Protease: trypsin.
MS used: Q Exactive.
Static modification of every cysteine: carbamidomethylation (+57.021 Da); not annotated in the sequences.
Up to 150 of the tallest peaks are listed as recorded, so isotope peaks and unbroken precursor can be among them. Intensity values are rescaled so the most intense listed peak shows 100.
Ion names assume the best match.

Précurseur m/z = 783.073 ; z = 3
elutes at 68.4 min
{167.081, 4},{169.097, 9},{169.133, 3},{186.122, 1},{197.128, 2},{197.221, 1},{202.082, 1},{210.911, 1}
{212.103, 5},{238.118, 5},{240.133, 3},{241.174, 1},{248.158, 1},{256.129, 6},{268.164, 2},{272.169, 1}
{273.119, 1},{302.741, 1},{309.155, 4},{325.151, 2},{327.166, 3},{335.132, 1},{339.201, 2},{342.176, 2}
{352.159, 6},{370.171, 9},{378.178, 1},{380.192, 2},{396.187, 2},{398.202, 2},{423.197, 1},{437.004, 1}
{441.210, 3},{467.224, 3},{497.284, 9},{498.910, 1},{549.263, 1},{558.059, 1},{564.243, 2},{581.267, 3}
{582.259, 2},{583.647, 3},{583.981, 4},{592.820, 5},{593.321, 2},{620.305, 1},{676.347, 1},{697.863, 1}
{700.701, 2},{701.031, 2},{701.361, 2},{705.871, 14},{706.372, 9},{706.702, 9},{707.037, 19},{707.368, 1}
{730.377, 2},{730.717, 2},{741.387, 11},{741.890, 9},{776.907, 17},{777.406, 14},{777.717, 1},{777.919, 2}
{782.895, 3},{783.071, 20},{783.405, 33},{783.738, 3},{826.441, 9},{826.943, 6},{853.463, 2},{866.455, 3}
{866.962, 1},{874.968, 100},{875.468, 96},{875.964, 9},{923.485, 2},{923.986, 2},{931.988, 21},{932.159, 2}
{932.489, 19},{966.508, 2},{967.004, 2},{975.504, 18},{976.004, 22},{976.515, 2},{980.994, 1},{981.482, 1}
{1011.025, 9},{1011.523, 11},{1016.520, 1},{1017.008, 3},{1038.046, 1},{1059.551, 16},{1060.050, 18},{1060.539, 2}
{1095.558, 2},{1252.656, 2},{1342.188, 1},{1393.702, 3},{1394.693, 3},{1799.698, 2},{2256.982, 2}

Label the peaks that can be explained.
272.169 → y2 +PR
497.284 → y4 +PQ
592.820 → y10²⁺
705.871 → y12²⁺ +PE
741.387 → y13²⁺ +A
776.907 → y14²⁺ +A
826.441 → y15²⁺ +V
874.968 → y16²⁺ +P
931.988 → y17²⁺ +N
975.504 → y18²⁺ +S
1011.025 → y19²⁺ +A
1059.551 → y20²⁺ +P
706.702 → y20³⁺
730.377 → y21³⁺ +A
327.166 → b4
398.202 → b5 +A
1393.702 → y12-NH3
866.455 → y16-NH3²⁺
966.508 → y18-H2O²⁺
212.103 → b3-H2O
309.155 → b4-H2O
380.192 → b5-H2O
467.224 → b6-H2O
581.267 → b7-H2O
1016.520 → b12-H2O
783.071 → precursor³⁺
169.097 → int AP
169.133 → int PV-CO
197.128 → int PV
202.082 → int SN
238.118 → int SAP-H2O
240.133 → int APA
256.129 → int SAP
268.164 → int PVA
273.119 → int ASN
339.201 → int PVAA
370.171 → int PASN
593.321 → y10²⁺ iso1
706.372 → y12²⁺ iso1
707.037 → y20³⁺ iso1
707.368 → y20³⁺ iso2
730.717 → y21³⁺ iso1
741.890 → y13²⁺ iso1
777.406 → y14²⁺ iso1
783.405 → precursor³⁺ iso1
783.738 → precursor³⁺ iso2
826.943 → y15²⁺ iso1
866.962 → y16-NH3²⁺ iso1
875.468 → y16²⁺ iso1
875.964 → y16²⁺ iso2
932.489 → y17²⁺ iso1
967.004 → y18-H2O²⁺ iso1
976.004 → y18²⁺ iso1
1011.523 → y19²⁺ iso1
1060.050 → y20²⁺ iso1

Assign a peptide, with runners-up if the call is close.
- ASAPASNPVAAPETTTVREPQPR | 99%